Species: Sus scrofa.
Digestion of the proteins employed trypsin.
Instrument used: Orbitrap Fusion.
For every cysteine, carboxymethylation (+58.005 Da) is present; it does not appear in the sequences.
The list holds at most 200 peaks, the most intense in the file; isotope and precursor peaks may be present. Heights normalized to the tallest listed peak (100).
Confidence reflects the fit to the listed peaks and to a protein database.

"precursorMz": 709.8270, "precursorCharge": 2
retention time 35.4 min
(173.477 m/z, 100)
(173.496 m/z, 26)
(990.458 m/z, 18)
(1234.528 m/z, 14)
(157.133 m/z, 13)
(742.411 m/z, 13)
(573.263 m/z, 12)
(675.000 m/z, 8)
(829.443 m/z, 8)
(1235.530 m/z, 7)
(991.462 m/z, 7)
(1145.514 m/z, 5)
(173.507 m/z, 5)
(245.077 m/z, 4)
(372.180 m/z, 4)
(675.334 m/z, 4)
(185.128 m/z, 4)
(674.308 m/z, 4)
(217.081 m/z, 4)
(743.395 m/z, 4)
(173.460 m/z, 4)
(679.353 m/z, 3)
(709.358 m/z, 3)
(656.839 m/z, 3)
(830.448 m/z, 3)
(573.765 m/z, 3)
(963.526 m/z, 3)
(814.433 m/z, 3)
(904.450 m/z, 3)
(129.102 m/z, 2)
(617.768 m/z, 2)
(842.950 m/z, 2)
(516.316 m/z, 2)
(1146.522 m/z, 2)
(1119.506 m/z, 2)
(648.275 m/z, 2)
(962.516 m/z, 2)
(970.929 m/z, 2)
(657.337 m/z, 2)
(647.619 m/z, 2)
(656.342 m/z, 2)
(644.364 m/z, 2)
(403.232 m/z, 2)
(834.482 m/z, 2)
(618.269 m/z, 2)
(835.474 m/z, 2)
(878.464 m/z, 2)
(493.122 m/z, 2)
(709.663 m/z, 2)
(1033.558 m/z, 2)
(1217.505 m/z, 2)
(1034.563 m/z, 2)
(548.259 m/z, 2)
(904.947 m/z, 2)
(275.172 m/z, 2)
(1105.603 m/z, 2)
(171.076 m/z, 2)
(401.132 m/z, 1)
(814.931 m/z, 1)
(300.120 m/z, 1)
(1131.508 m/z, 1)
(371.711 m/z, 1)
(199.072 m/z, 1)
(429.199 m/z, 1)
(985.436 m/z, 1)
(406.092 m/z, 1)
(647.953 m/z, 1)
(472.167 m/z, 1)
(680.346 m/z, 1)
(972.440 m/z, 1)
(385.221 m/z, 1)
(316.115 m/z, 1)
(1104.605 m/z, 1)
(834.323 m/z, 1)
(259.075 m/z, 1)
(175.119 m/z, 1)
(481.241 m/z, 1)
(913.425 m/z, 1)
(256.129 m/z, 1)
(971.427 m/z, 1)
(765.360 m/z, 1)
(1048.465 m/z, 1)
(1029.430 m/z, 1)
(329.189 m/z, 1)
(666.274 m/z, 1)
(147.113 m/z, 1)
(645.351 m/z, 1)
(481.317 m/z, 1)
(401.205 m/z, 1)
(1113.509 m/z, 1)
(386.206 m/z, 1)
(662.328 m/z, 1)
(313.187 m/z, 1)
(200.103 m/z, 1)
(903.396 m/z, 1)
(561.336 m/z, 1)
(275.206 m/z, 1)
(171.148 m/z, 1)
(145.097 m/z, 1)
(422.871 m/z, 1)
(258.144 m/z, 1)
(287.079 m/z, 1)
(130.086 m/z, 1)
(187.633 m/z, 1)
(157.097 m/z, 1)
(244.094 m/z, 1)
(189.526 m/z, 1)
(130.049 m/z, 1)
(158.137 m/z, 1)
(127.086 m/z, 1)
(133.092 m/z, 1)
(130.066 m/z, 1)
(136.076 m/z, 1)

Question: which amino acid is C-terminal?
K, that is, lysine.

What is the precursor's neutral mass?
The m/z less the proton mass (1.00728), all multiplied by 2, is 1417.639 Da.

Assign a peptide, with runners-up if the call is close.
* ALN[Deamidated]ECSPELQQK - almost certain, 99%

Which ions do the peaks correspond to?
129.102 is y1-H2O, 130.086 is y1-NH3, 147.113 is y1, 157.133 is a2, 158.137 is a2 13C, 185.128 is b2, 258.144 is y2-NH3, 275.172 is y2, 371.711 is y6++, 385.221 is y3-H2O, 386.206 is y3-NH3, 401.205 is a4, 403.232 is y3, 406.092 is internal N[Deamidated]EC, 429.199 is b4, 493.122 is internal N[Deamidated]ECS, 516.316 is y4, 617.768 is y10++, 618.269 is y10++ 13C, 645.351 is y5, 674.308 is y11++, 742.411 is y6, 829.443 is y7, 830.448 is y7 13C, 972.440 is y8-H2O, 990.458 is y8, 991.462 is y8 13C, 1119.506 is y9, 1217.505 is y10-NH3, 1234.528 is y10, 1235.530 is y10 13C